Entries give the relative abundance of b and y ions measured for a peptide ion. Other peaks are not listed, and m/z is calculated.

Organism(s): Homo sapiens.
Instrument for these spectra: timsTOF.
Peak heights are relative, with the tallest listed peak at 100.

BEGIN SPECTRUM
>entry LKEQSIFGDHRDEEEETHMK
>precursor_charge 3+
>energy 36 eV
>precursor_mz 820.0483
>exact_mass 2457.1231
peak_mz	int	annotation
242.186	41.7	b2+
278.153	36.0	y2+
371.229	53.2	b3+
415.212	56.8	y3+
499.287	56.1	b4+
586.320	56.8	b5+
699.404	43.2	b6+
720.812	47.5	y11++
778.326	37.4	y12++
806.836	48.2	y13++
880.371	81.3	y14++
907.421	61.9	b15++
936.913	43.2	y15++
971.943	61.9	b16++
980.429	100.0	y16++
1018.520	61.1	b9+
1044.458	69.0	y17++
1108.979	47.5	y18++
1155.579	6.5	b10+
END SPECTRUM

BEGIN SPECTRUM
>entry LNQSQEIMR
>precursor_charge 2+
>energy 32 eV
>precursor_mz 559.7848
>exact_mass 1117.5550
peak_mz	int	annotation
306.159	50.4	y2+
356.193	46.5	b3+
419.243	59.0	y3+
443.225	46.5	b4+
548.286	15.7	y4+
571.283	54.3	b5+
676.345	66.2	y5+
700.326	57.5	b6+
763.377	100.0	y6+
813.410	41.7	b7+
891.435	25.2	y7+
944.451	22.0	b8+
1005.478	40.9	y8+
END SPECTRUM

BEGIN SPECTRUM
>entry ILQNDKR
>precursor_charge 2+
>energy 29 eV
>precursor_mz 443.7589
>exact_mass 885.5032
peak_mz	int	annotation
303.214	65.9	y2+
418.241	31.4	y3+
532.284	32.7	y4+
660.342	100.0	y5+
773.426	48.0	y6+
END SPECTRUM

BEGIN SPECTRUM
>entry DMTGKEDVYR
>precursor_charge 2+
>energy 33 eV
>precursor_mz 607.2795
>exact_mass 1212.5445
peak_mz	int	annotation
247.075	39.6	b2+
338.182	74.1	y2+
437.251	68.4	y3+
552.278	43.1	y4+
662.281	35.1	b6+
681.320	100.0	y5+
777.308	20.7	b7+
809.415	65.5	y6+
866.437	69.5	y7+
967.484	73.0	y8+
1039.440	27.0	b9+
1098.525	14.4	y9+
END SPECTRUM

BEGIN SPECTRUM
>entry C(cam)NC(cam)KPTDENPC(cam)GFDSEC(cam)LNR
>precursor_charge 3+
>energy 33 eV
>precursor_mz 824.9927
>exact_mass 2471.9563
peak_mz	int	annotation
402.246	62.7	y3+
520.727	9.1	y8++
560.213	71.8	b9++
660.259	98.2	b5+
677.779	100.0	y11++
688.755	71.8	b11++
691.319	61.8	y5+
717.266	64.6	b12++
778.351	56.3	y6+
893.378	58.2	y7+
955.886	83.6	y16++
1005.376	38.2	b8+
1097.468	38.2	y9+
1119.419	51.8	b9+
END SPECTRUM

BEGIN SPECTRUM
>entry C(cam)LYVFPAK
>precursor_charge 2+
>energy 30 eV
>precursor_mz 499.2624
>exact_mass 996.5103
peak_mz	int	annotation
274.122	23.8	b2+
315.203	100.0	y3+
462.271	91.3	y4+
561.340	33.1	y5+
683.322	51.8	b5+
724.403	29.1	y6+
837.487	70.4	y7+
END SPECTRUM

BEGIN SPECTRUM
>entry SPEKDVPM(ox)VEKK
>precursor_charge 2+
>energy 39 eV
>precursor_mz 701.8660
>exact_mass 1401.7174
peak_mz	int	annotation
275.208	42.0	y2+
404.250	75.1	y3+
442.230	73.2	b4+
557.257	100.0	b5+
656.325	50.3	b6+
747.407	54.8	y6+
846.475	43.9	y7+
900.413	43.3	b8+
961.502	27.4	y8+
END SPECTRUM

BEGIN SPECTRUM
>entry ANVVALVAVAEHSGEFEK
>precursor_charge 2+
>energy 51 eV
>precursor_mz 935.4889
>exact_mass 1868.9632
peak_mz	int	annotation
285.156	54.1	b3+
384.224	74.7	b4+
423.224	43.8	y3+
455.261	56.8	b5+
552.266	28.8	y4+
568.345	53.4	b6+
667.414	29.4	b7+
696.320	43.8	y6+
738.451	58.9	b8+
833.379	100.0	y7+
908.556	14.4	b10+
962.421	13.0	y8+
1033.458	39.0	y9+
1132.527	33.6	y10+
1203.564	6.2	y11+
1302.632	6.2	y12+
1415.717	8.2	y13+
END SPECTRUM

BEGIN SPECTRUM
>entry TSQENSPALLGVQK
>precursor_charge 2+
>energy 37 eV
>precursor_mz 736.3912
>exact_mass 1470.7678
peak_mz	int	annotation
317.146	24.2	b3+
374.240	48.4	y3+
431.261	47.2	y4+
446.188	49.7	b4+
544.345	98.1	y5+
560.231	37.3	b5+
647.263	47.8	b6+
657.429	6.8	y6+
728.466	61.5	y7+
815.353	16.1	b8+
825.519	100.0	y8+
912.551	49.1	y9+
928.437	42.2	b9+
1026.594	42.2	y10+
1041.521	34.8	b10+
1155.637	41.0	y11+
END SPECTRUM

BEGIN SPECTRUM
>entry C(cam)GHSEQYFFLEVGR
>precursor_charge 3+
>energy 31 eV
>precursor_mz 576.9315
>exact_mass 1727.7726
peak_mz	int	annotation
355.118	49.2	b3+
460.251	84.3	y4+
571.193	23.9	b5+
573.336	56.7	y5+
699.252	76.9	b6+
720.404	100.0	y6+
862.315	68.7	b7+
867.472	23.1	y7+
1009.383	33.6	b8+
END SPECTRUM